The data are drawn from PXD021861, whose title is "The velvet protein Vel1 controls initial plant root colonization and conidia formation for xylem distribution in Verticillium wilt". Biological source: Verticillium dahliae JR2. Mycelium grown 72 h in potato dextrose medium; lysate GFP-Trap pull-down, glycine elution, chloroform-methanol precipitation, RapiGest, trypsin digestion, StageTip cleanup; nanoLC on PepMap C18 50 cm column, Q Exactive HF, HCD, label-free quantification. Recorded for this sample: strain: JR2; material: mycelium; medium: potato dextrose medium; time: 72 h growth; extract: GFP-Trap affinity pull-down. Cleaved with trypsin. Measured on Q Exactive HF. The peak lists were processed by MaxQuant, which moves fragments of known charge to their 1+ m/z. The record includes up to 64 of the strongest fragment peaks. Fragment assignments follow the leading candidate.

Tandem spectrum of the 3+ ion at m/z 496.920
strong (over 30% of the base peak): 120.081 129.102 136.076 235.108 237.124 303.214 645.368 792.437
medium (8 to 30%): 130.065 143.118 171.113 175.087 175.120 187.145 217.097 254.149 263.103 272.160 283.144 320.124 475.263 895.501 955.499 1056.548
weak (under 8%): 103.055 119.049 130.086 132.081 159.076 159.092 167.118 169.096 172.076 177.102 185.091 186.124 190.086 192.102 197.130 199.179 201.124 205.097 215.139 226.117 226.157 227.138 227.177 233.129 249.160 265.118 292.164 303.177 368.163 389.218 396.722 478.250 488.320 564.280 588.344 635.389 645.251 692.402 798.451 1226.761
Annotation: [(175.120, "y(1) +R"), (303.214, "y(2) +K"), (475.263, "y(4) +GD"), (588.344, "y(5) +L"), (645.368, "y(6) +G"), (792.437, "y(7) +F"), (396.722, "y(7)++"), (955.499, "y(8) +Y"), (478.250, "y(8)++"), (1056.548, "y(9) +T"), (263.103, "b(2) +DF"), (320.124, "b(3) +G"), (235.108, "a(2)"), (143.118, "internal GL-CO"), (171.113, "internal GL"), (177.102, "internal FG-CO"), (187.145, "internal LT-CO"), (197.130, "internal LT-H2O"), (205.097, "internal FG"), (215.139, "internal LT"), (237.124, "internal TY-CO"), (254.149, "internal GLT-H2O"), (265.118, "internal TY"), (272.160, "internal GLT"), (368.163, "internal YFG"), (120.081, "F immonium"), (136.076, "Y immonium")]
Proposed sequence: DFGLTYFGLGDKR - 99%
Molecular formula: C69H101N17O20; Matched intensity: 75%; Cleavages seen: 10 of 12